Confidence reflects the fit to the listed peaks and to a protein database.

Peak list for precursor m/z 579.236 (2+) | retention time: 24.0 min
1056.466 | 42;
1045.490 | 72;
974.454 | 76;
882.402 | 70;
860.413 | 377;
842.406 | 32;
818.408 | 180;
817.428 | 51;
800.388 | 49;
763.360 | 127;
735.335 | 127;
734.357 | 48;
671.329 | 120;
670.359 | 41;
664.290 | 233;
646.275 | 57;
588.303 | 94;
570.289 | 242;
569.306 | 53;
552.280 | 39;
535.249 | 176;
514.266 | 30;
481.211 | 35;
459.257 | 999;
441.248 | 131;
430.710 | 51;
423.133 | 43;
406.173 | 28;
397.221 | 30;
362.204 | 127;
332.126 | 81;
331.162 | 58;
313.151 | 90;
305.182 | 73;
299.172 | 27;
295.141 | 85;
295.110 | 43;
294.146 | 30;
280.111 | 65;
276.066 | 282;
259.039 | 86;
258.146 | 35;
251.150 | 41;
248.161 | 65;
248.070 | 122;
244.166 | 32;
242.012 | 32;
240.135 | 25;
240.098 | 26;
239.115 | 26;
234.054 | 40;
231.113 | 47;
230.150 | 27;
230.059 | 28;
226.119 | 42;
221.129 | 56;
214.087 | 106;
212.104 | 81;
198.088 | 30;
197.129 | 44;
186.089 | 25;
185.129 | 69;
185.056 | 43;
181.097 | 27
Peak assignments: y2 +TK at 248.161 | y3 +G at 305.182 | y4 +G at 362.204 | y5 +P at 459.257 | y6 +Q[Deamidated] at 588.303 | y7 +M[Oxidation] at 735.335 | y8 +F at 882.402 | b2 +DC[Carbamidomethyl] at 276.066 | b3 +F at 423.133 | y2-H2O at 230.150 | y5-H2O at 441.248 | y5-H2O++ at 221.129 | y6-H2O at 570.289 | y8-CH4SO at 818.408 | a2 at 248.070 | internal PGG at 212.104 | internal FM[Oxidation] at 295.110 | internal PGGT at 313.151
Peptide call: DC[Carbamidomethyl]FM[Oxidation]Q[Deamidated]PGGTK
Estimated probability: 99%
Modifications: carbamidomethylation on C2, oxidation on M4 and deamidation on Q5
Theoretical neutral mass: 1156.4529 Da
Share of listed intensity explained: 49%
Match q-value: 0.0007
Species: Homo sapiens
Neutral mass: 1156.457 Da

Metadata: Protease: trypsin. Measured on Q Exactive (HCD).